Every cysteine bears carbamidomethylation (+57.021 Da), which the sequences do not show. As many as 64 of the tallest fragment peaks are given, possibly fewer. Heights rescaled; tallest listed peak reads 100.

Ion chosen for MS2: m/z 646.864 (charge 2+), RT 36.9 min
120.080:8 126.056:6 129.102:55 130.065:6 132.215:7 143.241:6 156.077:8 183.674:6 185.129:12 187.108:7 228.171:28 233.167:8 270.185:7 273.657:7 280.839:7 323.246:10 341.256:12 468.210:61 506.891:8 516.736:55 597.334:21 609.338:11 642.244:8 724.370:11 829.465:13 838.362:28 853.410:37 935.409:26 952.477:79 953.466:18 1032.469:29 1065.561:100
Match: VKIVEDLFSSR
Probability: 99%
PTMs: none
Cleavages seen: 6 of 10
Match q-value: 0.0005
Species: Ferrimicrobium acidiphilum
Precursor neutral mass: 1291.713 Da
Stretches of unproven order: L7-R11
Fragment assignments: 120.080 is imm(F), 228.171 is b2, 323.246 is b3-H2O, 341.256 is b3, 597.334 is y10²⁺, 609.338 is y5, 724.370 is y6, 853.410 is y7, 952.477 is y8, 1065.561 is y9

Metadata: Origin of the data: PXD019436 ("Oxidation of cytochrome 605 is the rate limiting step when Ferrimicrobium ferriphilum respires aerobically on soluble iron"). Source species: Ferrimicrobium acidiphilum DSM 19497. The sample: strain: DSM 19497; material: cells. The protease used was trypsin. The mass spectrometer used was Orbitrap Fusion, with HCD as the fragmentation method.